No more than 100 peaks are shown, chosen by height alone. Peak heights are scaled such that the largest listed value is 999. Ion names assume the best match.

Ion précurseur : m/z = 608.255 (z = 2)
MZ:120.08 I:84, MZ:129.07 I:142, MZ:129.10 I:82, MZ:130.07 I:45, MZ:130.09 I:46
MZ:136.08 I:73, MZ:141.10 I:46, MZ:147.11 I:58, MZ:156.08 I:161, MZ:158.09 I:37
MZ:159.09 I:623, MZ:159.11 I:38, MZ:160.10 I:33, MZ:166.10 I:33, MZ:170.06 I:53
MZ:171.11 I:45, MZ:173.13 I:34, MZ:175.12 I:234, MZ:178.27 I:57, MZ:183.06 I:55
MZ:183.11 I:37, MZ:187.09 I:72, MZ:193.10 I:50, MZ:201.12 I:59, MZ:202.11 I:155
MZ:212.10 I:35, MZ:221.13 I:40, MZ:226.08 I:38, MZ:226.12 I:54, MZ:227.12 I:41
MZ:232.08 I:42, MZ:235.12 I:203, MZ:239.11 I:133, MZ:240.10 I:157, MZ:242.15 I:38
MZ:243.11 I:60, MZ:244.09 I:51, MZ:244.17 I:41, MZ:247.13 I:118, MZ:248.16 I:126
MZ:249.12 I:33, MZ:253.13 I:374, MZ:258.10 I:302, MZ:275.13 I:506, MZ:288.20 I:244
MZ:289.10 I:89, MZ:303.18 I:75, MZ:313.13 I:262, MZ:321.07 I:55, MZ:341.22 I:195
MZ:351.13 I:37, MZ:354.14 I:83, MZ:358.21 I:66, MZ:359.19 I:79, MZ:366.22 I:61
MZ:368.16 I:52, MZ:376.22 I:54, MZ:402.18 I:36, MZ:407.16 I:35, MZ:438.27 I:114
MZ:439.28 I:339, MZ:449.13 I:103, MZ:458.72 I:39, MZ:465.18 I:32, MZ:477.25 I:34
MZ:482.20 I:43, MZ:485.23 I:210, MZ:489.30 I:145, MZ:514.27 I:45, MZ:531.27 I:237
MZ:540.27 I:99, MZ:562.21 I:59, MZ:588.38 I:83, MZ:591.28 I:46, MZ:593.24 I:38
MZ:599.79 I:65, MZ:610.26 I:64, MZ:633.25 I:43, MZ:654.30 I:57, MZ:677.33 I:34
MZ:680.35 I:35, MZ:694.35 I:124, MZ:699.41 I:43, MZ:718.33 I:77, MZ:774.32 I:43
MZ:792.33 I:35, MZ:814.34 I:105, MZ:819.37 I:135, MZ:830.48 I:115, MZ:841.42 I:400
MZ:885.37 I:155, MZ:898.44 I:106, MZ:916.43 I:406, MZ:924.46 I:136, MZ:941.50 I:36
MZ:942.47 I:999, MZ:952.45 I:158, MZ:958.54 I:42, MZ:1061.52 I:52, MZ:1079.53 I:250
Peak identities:
* 159.09 = Imm-W
* 253.13 = y2
* 313.13 = b3-18
* 235.12 = y2-18
* 156.08 = y1
* 885.37 = y7
* 814.34 = y6
* 366.22 = y3
* 562.21 = b5
* 654.30 = y5
* 477.25 = y4-17
* 160.10 = Imm-W M+1
Ranked matches:
1. GSWAC[+57.0215]C[+57.0215]QLPH (confidence 0.90)
Formula: C51H74N16O15S2
Monoisotopic mass: 1214.4961 Da
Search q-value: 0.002

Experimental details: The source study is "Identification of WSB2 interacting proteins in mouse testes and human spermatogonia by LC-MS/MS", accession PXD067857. The study's record names Homo sapiens and Mus musculus. The digest was prepared with trypsin. The experiment used Orbitrap Fusion Lumos as its mass spectrometer. Peaks come from MaxQuant's processed lists, in which most multiply charged fragments are given as 1+.